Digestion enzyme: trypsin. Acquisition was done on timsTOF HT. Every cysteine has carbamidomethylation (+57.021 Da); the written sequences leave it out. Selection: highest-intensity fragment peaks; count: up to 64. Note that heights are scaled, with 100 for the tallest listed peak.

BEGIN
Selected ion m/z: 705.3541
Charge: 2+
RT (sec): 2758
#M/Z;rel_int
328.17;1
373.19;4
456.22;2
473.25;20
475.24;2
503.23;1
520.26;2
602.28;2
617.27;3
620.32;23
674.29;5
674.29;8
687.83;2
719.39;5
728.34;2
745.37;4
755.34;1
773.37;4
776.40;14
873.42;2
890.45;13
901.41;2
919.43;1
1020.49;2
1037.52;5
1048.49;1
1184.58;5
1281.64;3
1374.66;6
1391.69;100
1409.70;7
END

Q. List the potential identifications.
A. QPFFNGVFPSNR
Assignment confidence: 99%
Could also be: none close

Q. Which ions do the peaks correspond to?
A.
473.25: y4
620.32: y5 +F
719.39: y6 +V
776.40: y7 +G
890.45: y8 +N
1037.52: y9 +F
1184.58: y10 +F
1281.64: y11 +P
373.19: b3 +QPF
520.26: b4 +F
456.22: y4-NH3
873.42: y8-NH3
1020.49: y9-NH3
503.23: b4-NH3
617.27: b5-NH3
674.29: b6-NH3
773.37: b7-NH3
1409.70: p

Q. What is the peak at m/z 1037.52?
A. The ion observed at m/z 1037.52 is y9. It represents the last 9 residues (FNGVFPSNR), charge 1+.

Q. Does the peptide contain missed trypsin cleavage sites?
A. The peptide contains none.